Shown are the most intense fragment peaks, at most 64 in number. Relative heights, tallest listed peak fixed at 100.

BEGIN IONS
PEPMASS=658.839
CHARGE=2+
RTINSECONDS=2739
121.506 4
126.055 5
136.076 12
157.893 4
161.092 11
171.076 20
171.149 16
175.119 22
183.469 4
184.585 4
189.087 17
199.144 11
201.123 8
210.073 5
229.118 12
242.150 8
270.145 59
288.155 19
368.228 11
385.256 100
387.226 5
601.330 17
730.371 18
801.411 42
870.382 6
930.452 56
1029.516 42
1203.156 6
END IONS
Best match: STVVEAETDPIR
Match confidence: 0.99
Alternatives: none in contention
Calculated mass: 1315.6620 Da
Bonds covered: 8 of 11
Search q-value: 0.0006
Taxon: Salpingoeca rosetta
Precursor neutral mass: 1315.663 Da
Order taken from the database: S1-T2, T8-D9, P10-I11
What each peak is: 161.092 = a2, 171.076 = b2-H2O, 171.149 = internal-VV-CO, 175.119 = y1, 189.087 = b2, 199.144 = internal-VV, 201.123 = internal-TV, 229.118 = internal-VE, 270.145 = b3-H2O, 288.155 = b3, 368.228 = y3-NH3, 385.256 = y3, 387.226 = b4, 601.330 = y5, 730.371 = y6, 801.411 = y7, 930.452 = y8, 1029.516 = y9

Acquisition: enzyme=trypsin.